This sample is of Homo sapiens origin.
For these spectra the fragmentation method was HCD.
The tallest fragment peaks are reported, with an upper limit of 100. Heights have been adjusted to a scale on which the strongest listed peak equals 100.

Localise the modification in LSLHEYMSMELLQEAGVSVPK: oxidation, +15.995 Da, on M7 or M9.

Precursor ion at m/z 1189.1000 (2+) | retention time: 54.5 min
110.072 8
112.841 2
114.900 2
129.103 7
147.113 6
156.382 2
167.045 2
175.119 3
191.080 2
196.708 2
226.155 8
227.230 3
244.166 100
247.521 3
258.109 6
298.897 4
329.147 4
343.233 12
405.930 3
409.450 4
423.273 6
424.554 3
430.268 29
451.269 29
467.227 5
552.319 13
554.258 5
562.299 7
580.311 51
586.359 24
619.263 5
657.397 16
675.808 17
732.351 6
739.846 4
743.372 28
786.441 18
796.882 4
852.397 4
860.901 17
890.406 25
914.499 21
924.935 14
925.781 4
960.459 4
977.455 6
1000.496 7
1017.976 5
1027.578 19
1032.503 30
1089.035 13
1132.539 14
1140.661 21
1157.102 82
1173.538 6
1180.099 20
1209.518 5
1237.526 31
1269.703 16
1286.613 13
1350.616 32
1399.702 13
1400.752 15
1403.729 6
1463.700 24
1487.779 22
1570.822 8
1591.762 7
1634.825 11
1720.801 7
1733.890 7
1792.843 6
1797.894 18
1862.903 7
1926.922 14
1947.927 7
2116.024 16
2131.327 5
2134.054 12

There is a fit between b7 at 890.406, y13 at 1400.752 and y14 at 1487.779 and M7, and none between b7 at 890.406, y13 at 1400.752 and y14 at 1487.779 and M9. Result: site M7, LSLHEYM(ox)SMELLQEAGVSVPK.

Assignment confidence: 0.99
Peak annotations: imm(H) = 110.072; y1-H2O = 129.103; y1 = 147.113; y2-H2O = 226.155; y2 = 244.166; int. QE = 258.109; int. QEA = 329.147; y3 = 343.233; a4 = 423.273; y4 = 430.268; b4 = 451.269; int. SLHE = 467.227; a5 = 552.319; b5-H2O = 562.299; b5 = 580.311; y6 = 586.359; b10(2+) = 619.263; y7 = 657.397; b11(2+) = 675.808; b12(2+) = 732.351; b6 = 743.372; y8 = 786.441; b14-NH3(2+) = 852.397; b14(2+) = 860.901; b7 = 890.406; y9 = 914.499; b16(2+) = 924.935; b8 = 977.455; y18-CH4SO(2+) = 1000.496; b18(2+) = 1017.976; y10 = 1027.578; y18(2+) = 1032.503; y19(2+) = 1089.035; y20(2+) = 1132.539; y11 = 1140.661; precursor-CH4SO(2+) = 1157.102; precursor-H2O(2+) = 1180.099; b10 = 1237.526; y12 = 1269.703; b11-CH4SO = 1286.613; b11 = 1350.616; b12-CH4SO = 1399.702; y13 = 1400.752; b12 = 1463.700; y14 = 1487.779; y15-CH4SO = 1570.822; b13 = 1591.762; y15 = 1634.825; b14 = 1720.801; y16-CH4SO = 1733.890; y16 = 1797.894; y17 = 1926.922; b17 = 1947.927; b19-H2O = 2116.024; b19 = 2134.054